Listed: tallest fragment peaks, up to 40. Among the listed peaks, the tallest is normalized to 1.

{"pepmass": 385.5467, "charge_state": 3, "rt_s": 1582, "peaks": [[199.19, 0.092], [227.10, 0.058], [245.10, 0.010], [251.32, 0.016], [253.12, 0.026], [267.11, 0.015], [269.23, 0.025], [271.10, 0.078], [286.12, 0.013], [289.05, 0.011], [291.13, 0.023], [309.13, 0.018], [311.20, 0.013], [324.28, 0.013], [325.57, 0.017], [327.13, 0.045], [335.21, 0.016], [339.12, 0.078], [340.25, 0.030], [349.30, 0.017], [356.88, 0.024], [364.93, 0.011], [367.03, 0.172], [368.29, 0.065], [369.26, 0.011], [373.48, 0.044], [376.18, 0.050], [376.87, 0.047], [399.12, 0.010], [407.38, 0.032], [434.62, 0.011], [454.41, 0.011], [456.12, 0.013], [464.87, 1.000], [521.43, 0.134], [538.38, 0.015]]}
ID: IIDFEYAKR [high, 98%]
Mods: none
Chemical formula: C54H83N13O15
Precursor mass error: +4.4 ppm
Explained intensity: 59%
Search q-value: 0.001
Source protein: ethanolamine kinase (Tb11.18.0017, Q386V0)
Protein positions: 284-292
Organism: Trypanosoma brucei
Measured neutral mass: 1153.618 Da
Residues the ladder does not order: F4-E5, Y6-R9
What each peak is:
| m/z | ion |
|---|---|
| 199.19 | a(2) |
| 227.10 | b(2) |
| 269.23 | y(4)²⁺ |
| 407.38 | y(6)²⁺ |
| 464.87 | y(7)²⁺ |
| 521.43 | y(8)²⁺ |

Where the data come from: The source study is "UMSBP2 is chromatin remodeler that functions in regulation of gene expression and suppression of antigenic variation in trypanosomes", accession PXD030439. Taxonomy: Trypanosoma brucei. The study examines whether the Trypanosoma brucei zinc-finger protein UMSBP2 acts as a chromatin remodeler. Proteins binding UMSBP2 were captured from cell lysate on an affinity column carrying UMSBP2, eluted with high salt, separated by SDS-PAGE, and gel bands were identified by LC-MS/MS. Cell lysate passed over TbUMSBP2 affinity column; high-salt eluates separated by SDS-PAGE, bands excised and trypsin-digested; peptides analysed by LC-MS/MS on LTQ Orbitrap. Experimental condition: material: cell lysate; treatment: affinity pull-down with TbUMSBP2 bait; extract: high-salt eluate, SDS-PAGE gel band, tryptic digest. Digestion enzyme: trypsin. Instrument: LTQ Orbitrap, CID. Fragment m/z values are accurate only to about 0.5.